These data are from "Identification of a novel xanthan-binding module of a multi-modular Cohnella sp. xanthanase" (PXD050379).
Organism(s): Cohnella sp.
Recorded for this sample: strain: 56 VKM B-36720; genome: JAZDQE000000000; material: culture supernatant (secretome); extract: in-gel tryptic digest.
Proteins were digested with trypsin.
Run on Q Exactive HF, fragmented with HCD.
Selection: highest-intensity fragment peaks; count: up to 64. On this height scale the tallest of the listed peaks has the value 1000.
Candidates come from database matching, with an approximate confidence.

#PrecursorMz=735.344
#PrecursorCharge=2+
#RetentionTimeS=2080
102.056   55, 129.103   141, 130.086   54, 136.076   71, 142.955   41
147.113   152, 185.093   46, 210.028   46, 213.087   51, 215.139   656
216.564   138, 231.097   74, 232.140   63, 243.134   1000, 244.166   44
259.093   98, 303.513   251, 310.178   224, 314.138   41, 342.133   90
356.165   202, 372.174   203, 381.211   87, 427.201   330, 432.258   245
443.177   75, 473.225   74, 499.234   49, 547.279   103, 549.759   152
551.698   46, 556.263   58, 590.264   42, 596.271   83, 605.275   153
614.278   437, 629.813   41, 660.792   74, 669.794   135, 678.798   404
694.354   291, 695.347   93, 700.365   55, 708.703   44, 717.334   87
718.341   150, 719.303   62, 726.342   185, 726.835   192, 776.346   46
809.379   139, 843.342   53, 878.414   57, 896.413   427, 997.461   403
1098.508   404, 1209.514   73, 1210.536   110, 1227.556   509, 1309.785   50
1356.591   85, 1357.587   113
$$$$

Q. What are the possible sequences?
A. IEETTSDFDREK
Match probability: 0.99

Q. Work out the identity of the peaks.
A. 147.113 -> y1 +K | 432.258 -> y3 +RE | 547.279 -> y4 +D | 694.354 -> y5 +F | 809.379 -> y6 +D | 896.413 -> y7 +S | 997.461 -> y8 +T | 499.234 -> y8++ | 1098.508 -> y9 +T | 549.759 -> y9++ | 1227.556 -> y10 +E | 614.278 -> y10++ | 1356.591 -> y11 +E | 678.798 -> y11++ | 243.134 -> b2 +IE | 372.174 -> b3 +E | 473.225 -> b4 +T | 129.103 -> y1-H2O | 130.086 -> y1-NH3 | 1210.536 -> y10-NH3 | 605.275 -> y10-H2O++ | 669.794 -> y11-H2O++ | 556.263 -> b5-H2O | 215.139 -> a2 | 726.342 -> parent-H2O++ | 726.835 -> parent-NH3++ | 213.087 -> int ET-H2O | 231.097 -> int ET | 259.093 -> int EE | 102.056 -> Imm-E | 1357.587 -> y11 iso1